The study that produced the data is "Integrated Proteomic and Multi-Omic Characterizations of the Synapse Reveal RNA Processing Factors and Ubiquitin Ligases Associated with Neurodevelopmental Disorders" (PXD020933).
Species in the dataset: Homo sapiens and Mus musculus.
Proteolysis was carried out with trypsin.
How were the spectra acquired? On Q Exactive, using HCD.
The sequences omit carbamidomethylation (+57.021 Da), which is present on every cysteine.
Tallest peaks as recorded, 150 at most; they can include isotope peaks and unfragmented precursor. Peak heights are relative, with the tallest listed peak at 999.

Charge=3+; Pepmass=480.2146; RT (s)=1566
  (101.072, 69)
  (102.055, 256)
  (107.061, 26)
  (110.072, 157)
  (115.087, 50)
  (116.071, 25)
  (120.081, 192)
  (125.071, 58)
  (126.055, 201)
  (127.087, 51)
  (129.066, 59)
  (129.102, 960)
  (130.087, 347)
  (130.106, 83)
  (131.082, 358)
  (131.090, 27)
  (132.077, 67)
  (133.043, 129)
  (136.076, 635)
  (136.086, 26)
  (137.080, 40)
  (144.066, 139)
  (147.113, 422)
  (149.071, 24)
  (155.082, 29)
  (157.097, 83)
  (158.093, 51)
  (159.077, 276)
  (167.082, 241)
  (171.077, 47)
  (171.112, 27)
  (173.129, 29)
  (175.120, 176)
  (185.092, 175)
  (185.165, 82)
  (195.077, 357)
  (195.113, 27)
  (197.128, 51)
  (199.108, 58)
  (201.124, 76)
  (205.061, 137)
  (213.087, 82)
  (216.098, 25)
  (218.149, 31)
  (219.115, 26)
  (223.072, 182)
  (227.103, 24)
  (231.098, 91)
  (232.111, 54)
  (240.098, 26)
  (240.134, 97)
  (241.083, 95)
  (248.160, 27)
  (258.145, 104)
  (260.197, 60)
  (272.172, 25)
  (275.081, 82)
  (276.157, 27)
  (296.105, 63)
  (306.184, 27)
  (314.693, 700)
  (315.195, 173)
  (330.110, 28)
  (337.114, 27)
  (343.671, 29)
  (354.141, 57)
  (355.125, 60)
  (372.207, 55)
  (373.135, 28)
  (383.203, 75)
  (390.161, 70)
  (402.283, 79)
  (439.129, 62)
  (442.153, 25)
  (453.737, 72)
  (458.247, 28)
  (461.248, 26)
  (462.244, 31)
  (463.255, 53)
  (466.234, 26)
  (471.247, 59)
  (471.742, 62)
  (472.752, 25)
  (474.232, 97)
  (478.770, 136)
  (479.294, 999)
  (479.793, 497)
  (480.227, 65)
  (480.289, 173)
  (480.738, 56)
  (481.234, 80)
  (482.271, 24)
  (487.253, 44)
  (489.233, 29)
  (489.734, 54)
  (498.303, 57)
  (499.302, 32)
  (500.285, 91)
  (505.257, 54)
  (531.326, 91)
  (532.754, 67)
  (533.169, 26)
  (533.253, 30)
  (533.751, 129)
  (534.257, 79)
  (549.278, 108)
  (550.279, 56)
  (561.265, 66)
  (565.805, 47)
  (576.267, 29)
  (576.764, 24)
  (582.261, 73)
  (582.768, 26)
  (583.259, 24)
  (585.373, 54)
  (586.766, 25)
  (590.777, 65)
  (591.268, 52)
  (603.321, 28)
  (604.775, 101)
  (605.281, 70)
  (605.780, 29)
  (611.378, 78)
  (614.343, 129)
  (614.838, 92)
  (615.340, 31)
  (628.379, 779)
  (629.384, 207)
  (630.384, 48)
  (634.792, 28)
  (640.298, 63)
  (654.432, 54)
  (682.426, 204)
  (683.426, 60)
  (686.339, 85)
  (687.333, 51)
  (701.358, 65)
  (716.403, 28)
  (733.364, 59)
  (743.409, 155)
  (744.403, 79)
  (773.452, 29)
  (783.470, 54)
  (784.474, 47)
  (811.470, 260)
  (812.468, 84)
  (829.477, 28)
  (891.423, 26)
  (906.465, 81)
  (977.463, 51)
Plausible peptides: {"(ac)-ESNCYDPERVK": "medium"}
Neutral mass: 1437.622 Da
Fragment ions: 102.055 is immonium E, 129.102 is y1-18, 130.087 is y1-17, 130.106 is y1-18+i, 131.090 is y1-17+i, 133.043 is immonium C(cam), 136.076 is immonium Y, 137.080 is immonium Y+i, 144.066 is a1, 147.113 is y1, 231.098 is a2, 241.083 is b2-18, 306.184 is y5-17^2, 314.693 is y5^2, 315.195 is y5^2+i, 355.125 is b3-18, 372.207 is y6^2, 373.135 is b3, 383.203 is internal PER, 402.283 is y3, 439.129 is internal CYD, 453.737 is y7^2, 482.271 is internal PERV, 531.326 is y4, 533.169 is b4, 533.751 is y8^2, 534.257 is y8^2+i, 582.261 is y9-17^2, 582.768 is y9-17^2+i, 590.777 is y9^2, 628.379 is y5, 629.384 is y5+i, 630.384 is y5+2i, 743.409 is y6, 906.465 is y7